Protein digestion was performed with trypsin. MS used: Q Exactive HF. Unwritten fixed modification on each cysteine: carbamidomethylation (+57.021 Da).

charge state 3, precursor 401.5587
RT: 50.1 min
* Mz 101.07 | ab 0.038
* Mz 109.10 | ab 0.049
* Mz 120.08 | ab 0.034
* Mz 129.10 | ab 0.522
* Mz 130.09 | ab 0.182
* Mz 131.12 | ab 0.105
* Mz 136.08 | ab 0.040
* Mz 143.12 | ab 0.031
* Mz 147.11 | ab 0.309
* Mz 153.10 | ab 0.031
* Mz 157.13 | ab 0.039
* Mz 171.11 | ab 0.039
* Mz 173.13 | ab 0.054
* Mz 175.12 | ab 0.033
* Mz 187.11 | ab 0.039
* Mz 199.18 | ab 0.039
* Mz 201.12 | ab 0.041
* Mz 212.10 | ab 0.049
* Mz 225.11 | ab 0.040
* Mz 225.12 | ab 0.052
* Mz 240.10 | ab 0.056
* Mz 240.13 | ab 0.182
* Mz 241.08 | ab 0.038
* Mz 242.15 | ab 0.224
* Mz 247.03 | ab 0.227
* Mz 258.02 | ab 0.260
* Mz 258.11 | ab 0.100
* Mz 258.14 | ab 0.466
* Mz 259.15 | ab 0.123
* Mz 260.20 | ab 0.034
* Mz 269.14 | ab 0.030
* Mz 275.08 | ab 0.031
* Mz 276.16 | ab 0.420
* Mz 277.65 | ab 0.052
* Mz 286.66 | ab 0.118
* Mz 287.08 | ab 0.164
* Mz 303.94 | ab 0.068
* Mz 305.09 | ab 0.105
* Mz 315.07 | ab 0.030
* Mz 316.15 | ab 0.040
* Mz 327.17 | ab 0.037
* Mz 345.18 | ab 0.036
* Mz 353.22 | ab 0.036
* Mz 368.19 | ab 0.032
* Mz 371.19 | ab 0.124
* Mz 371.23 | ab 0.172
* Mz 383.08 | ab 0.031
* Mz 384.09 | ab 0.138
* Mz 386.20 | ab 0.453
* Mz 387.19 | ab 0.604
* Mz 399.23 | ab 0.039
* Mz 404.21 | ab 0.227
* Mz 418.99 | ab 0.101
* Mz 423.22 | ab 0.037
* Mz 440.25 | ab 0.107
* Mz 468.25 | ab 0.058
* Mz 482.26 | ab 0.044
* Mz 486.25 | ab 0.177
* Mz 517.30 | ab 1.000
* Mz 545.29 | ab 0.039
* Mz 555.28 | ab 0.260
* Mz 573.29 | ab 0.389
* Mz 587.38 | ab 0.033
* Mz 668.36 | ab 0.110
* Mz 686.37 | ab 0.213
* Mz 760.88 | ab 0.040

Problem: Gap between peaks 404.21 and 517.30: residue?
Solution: Gap 113.09: leucine or isoleucine (L/I), residue mass 113.08.

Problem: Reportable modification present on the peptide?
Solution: Nope.

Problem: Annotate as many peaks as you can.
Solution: 147.11 is y1 +K, 276.16 is y2 +E, 404.21 is y3 +Q, 517.30 is y4 +L, 259.15 is y4++, 258.14 is b2 +KE, 371.23 is b3 +L, 486.25 is b4 +D, 573.29 is b5 +S, 686.37 is b6 +L, 129.10 is y1-H2O, 130.09 is y1-NH3, 386.20 is y3-H2O, 387.19 is y3-NH3, 240.13 is b2-H2O, 353.22 is b3-H2O, 468.25 is b4-H2O, 555.28 is b5-H2O, 668.36 is b6-H2O, 545.29 is a5, 173.13 is internal-SL-CO, 201.12 is internal-SL, 240.10 is internal-QE-H2O, 242.15 is internal-LQ, 258.11 is internal-QE, 316.15 is internal-LDS, 371.19 is internal-LQE, 101.07 is imm(Q)

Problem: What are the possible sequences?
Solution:
1) KELDSLLQEK (99%)

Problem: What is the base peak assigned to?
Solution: The ion y4 gives the peak at m/z 517.30; it corresponds to the last 4 residues (LQEK), charge 1+.